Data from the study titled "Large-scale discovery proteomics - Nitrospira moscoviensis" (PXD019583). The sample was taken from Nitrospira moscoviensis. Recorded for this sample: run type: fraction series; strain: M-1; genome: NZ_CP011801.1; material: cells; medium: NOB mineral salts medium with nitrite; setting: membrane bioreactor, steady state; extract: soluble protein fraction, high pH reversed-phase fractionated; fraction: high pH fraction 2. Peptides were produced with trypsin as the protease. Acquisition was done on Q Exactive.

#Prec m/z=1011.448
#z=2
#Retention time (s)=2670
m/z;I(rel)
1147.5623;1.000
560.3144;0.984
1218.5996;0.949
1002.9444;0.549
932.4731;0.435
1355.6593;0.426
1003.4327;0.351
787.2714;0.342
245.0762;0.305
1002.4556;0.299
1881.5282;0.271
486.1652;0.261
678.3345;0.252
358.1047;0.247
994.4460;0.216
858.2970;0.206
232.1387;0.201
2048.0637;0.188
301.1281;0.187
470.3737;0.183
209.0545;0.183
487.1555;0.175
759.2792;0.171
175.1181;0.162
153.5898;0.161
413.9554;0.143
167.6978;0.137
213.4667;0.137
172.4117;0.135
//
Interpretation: QMDEYHASQGSLDQSLGR [0.90]
Calculated monoisotopic mass: 2020.8909 Da
Explained intensity: 64%
Cleavages seen: 7 of 17
Source protein: Small ribosomal subunit protein bS1 (rpsA, A0A0K2G782)
Position in protein: 539-556
Neutral mass: 2020.881 Da
Peak assignments:
175.1181 y1
232.1387 y2
245.0762 internal DE
301.1281 internal YH
358.1047 b3-NH3
486.1652 b4-H2O
560.3144 y5
678.3345 y13++
787.2714 b6-NH3
858.2970 b7-NH3
932.4731 y9
1147.5623 y11
1218.5996 y12
1355.6593 y13